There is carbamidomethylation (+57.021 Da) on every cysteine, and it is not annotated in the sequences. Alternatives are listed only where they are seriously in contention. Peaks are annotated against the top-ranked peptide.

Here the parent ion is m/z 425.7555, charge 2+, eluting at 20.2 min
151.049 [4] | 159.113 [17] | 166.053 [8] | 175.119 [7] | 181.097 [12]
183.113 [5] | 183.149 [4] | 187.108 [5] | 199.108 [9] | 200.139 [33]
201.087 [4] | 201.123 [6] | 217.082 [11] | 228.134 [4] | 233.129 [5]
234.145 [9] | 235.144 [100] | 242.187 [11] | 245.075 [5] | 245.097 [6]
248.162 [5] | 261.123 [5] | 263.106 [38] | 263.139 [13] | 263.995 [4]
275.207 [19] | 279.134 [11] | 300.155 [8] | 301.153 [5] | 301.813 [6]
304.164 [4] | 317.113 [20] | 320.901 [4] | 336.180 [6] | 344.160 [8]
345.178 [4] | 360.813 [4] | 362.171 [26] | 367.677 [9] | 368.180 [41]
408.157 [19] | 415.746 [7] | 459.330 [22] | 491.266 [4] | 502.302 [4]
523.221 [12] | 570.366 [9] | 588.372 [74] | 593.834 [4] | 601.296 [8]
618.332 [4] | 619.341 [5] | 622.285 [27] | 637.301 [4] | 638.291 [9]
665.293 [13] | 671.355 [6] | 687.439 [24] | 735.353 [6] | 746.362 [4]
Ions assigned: a2 at 235.144, b2 at 263.139, y2 at 275.207, int VEA at 300.155, y4 at 459.330, y5-18 at 570.366, y5 at 588.372, y6 at 687.439
Possible sequences: {"YVEAIKK": "90%"}
Molecular formula: C40H67N9O11; Precursor mass error: +0.5 ppm; Backbone bonds with an ion: 4 of 6; Neutral mass: 849.496 Da

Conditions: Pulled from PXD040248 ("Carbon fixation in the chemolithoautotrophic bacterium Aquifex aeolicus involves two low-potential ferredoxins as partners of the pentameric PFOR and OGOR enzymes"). Taxonomy: Aquifex aeolicus. Sample details: strain: VF5; material: cells; medium: SME mineral medium with thiosulfate under H2/CO2; time: late exponential phase; extract: total protein extract (5% SDS), S-Trap digestion. Enzyme: trypsin. Instrument and fragmentation method: Q Exactive, HCD.